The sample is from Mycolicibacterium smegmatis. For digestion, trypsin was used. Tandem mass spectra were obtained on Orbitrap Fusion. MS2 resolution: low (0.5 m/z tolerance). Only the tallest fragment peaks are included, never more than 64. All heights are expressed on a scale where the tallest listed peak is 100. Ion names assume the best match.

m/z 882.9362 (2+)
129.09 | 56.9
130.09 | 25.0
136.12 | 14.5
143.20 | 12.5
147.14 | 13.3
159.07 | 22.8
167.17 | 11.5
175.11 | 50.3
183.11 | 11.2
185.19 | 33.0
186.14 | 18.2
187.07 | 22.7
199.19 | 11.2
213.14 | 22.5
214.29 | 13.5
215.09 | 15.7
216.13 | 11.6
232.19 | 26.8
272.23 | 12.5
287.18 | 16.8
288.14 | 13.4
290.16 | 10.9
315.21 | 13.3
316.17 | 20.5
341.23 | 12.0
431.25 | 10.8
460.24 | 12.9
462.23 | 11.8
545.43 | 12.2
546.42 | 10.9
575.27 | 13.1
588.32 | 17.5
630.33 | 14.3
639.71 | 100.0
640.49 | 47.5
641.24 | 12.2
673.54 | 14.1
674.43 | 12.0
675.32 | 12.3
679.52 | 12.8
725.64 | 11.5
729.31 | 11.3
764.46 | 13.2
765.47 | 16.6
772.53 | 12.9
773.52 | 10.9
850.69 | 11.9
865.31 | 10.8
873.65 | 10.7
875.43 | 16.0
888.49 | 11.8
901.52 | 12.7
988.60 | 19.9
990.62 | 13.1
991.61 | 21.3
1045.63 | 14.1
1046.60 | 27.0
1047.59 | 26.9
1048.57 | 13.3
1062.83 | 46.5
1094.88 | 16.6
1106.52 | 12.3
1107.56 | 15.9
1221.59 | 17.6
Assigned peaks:
ion	m/z
y1-H2O	129.09
y1	147.14
a2	159.07
b2	187.07
y3-NH3	272.23
b3	316.17
y6	588.32
b6-H2O	630.33
y14++	725.64
y9	875.43
y10	988.60
Top candidate: DAEFGKELATDGELAAK, highly likely
Modifications: none | Elemental formula: C76H121N19O29 | Calculated mass: 1763.8578 Da | Precursor mass error: +0.0 ppm | Share of listed intensity explained: 19% | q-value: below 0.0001 | Source protein: 4-aminobutyrate aminotransferase (gabT, I7GA14) | Organism: Mycolicibacterium smegmatis | Measured neutral mass: 1763.858 Da | Residues the ladder does not order: D1-A2, F4-E7, A9-D11, G12-A16